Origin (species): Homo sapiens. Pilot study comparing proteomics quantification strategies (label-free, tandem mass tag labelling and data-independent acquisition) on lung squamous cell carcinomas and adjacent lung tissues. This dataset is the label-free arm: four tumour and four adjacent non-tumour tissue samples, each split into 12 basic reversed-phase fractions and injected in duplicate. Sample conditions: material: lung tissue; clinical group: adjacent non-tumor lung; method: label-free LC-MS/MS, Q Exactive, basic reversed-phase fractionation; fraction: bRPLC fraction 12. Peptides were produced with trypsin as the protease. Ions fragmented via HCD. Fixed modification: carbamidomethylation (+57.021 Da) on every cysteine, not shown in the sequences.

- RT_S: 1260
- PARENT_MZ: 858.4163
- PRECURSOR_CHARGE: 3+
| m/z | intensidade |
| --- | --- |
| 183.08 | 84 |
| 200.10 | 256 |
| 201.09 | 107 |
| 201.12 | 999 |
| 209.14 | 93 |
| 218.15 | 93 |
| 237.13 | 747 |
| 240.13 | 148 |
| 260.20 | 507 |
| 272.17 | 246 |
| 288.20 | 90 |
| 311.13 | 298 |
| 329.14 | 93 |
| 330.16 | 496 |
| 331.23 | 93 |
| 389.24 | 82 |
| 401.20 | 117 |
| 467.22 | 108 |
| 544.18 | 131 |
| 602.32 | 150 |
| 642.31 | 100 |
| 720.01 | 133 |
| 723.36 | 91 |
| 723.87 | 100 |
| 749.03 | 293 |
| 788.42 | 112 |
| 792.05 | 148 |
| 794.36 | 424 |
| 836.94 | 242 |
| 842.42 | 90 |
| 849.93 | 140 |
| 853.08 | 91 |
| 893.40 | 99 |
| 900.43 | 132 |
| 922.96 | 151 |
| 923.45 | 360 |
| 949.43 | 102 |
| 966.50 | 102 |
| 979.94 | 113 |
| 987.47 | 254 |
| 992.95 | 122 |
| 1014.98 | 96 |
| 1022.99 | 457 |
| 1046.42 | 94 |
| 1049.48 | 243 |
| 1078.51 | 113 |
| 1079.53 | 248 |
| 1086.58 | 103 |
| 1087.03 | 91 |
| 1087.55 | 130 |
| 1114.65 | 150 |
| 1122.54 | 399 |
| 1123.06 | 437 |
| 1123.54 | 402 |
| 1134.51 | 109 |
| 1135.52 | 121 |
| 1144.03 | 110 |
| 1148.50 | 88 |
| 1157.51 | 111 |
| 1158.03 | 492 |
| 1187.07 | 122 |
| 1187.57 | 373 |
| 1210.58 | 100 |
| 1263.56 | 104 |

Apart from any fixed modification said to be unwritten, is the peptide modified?
No, there is none to report.

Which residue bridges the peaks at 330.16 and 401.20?
Delta = 71.04; match: alanine (A) (residue mass 71.04).

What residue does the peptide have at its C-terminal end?
Residue: lysine (K).

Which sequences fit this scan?
SLEAQAEKYSQKEDRYEEEIK
ID confidence: 99%
Alternative assignments: none found

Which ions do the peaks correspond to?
[(201.12, "b2"), (260.20, "y2"), (311.13, "internal EAQ-H2O"), (329.14, "internal EAQ"), (330.16, "b3"), (389.24, "y3"), (401.20, "b4"), (922.96, "y14++"), (966.50, "y7"), (987.47, "y15++"), (1022.99, "y16++"), (1078.51, "y17-NH3++"), (1087.03, "y17++"), (1122.54, "y18++"), (1157.51, "b19++"), (1187.07, "y19++"), (1210.58, "y9")]